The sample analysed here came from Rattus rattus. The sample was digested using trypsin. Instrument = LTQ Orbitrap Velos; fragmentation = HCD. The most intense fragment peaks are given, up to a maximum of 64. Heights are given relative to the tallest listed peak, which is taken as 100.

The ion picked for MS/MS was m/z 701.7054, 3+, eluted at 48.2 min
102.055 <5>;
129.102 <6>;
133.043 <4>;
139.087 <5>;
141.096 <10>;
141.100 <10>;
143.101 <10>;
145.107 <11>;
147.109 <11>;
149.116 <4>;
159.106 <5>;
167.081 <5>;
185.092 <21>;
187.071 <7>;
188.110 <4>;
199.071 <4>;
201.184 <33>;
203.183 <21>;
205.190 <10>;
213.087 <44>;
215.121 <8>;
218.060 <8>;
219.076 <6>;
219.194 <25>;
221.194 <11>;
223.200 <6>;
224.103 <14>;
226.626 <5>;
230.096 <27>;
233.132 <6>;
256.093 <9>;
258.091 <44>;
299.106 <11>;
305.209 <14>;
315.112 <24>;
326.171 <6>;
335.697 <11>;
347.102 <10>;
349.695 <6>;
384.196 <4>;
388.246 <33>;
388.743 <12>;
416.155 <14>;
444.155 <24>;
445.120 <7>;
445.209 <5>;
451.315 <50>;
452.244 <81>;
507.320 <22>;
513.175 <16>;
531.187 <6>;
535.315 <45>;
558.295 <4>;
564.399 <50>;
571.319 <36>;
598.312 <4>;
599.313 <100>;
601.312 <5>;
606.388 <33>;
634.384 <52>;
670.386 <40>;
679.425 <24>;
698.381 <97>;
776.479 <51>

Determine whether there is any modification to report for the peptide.
Yes, the peptide bears an iTRAQ 8-plex tag on the N-terminus, oxidation on M1, carbamidomethylation on C5 and an iTRAQ 8-plex tag on K13.

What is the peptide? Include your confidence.
[+304.2054]-M[+15.9949]FVPC[+57.0215]GESVPDLK[+304.2054] (prob. 0.99)

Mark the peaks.
E immonium: 102.055
C(cam) immonium: 133.043
int(PD-CO): 185.092
int(GE): 187.071
int(PD): 213.087
int(C[+57.0215]G): 218.060
int(PC[+57.0215]-CO): 230.096
int(PC[+57.0215]): 258.091
tag ion: 305.209
int(PC[+57.0215]G): 315.112
int(PDL): 326.171
int(C[+57.0215]GE): 347.102
y4²⁺: 388.743
int(PC[+57.0215]GE): 444.155
y1: 451.315
b1: 452.244
int(PC[+57.0215]GES): 531.187
b2-CH4SO: 535.315
y2: 564.399
a2: 571.319
b2: 599.313
b3-CH4SO: 634.384
a3: 670.386
y3: 679.425
b3: 698.381
y4: 776.479

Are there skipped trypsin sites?
Missed cleavages: none.